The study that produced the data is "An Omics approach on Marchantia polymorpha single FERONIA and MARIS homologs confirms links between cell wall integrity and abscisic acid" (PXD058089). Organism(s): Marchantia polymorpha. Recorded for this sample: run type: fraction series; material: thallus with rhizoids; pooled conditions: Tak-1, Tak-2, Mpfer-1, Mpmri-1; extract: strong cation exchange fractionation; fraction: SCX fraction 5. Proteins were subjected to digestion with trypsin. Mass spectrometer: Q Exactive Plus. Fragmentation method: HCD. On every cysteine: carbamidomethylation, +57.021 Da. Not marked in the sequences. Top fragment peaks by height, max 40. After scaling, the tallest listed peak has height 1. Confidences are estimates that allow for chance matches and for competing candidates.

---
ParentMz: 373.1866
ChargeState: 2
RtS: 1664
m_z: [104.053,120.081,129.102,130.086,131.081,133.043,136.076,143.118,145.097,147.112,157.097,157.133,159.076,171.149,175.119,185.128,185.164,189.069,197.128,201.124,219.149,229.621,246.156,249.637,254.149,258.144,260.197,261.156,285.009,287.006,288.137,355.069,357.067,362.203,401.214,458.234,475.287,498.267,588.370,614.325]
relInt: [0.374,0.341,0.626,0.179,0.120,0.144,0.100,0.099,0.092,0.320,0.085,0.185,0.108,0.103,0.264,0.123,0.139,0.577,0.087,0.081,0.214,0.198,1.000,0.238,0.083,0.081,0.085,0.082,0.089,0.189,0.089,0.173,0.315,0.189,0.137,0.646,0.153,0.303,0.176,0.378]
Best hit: MGVPDAR
How sure: 0.98
Mods: none; Formula: C30H52N10O10S; Error: -0.3 ppm; Explained intensity: 40%; Backbone bonds with an ion: 5 of 6; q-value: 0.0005; Protein's organism: Marchantia polymorpha; Neutral mass: 744.359 Da; Order taken from the database: P4-D5
Fragment annotation:
mz,ion
104.053,imm M
175.119,y1
189.069,b2
229.621,y4²⁺
246.156,y2
254.149,internal-GVP
288.137,b3
458.234,y4
614.325,y6